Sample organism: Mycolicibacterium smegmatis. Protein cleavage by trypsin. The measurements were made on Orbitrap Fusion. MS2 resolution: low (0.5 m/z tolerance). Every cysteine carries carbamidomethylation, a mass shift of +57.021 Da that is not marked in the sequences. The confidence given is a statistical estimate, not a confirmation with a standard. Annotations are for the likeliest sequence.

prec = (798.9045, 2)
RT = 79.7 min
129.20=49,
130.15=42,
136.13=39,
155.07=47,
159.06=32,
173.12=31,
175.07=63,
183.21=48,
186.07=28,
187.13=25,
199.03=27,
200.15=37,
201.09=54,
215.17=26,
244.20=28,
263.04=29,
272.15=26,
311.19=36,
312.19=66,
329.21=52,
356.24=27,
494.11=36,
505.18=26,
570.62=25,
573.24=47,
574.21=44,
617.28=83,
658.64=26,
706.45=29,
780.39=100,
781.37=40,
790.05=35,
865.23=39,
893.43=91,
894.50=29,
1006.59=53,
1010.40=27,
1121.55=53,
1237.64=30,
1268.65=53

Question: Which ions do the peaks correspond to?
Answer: 175.07 -> y1 | 617.28 -> y6 | 780.39 -> y7 | 893.43 -> y8 | 1006.59 -> y9 | 1121.55 -> y10 | 1268.65 -> y11 | 200.15 -> b2 | 329.21 -> b3 | 244.20 -> y2-H2O | 311.19 -> b3-H2O | 312.19 -> b3-NH3 | 573.24 -> b5-H2O | 790.05 -> p-H2O(2+) | 136.13 -> Imm-Y | 781.37 -> y7 isotope | 894.50 -> y8 isotope

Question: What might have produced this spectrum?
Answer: QAEFDILYGQGISR
Chance of being right: 99%

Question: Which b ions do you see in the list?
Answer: b2 and b3.

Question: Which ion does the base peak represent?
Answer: The ion at m/z 780.39 is y7, corresponding to the last 7 residues (YGQGISR), charge 1+.

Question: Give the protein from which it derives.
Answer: Protein RecA (recA, Q59560), residues 259 to 272.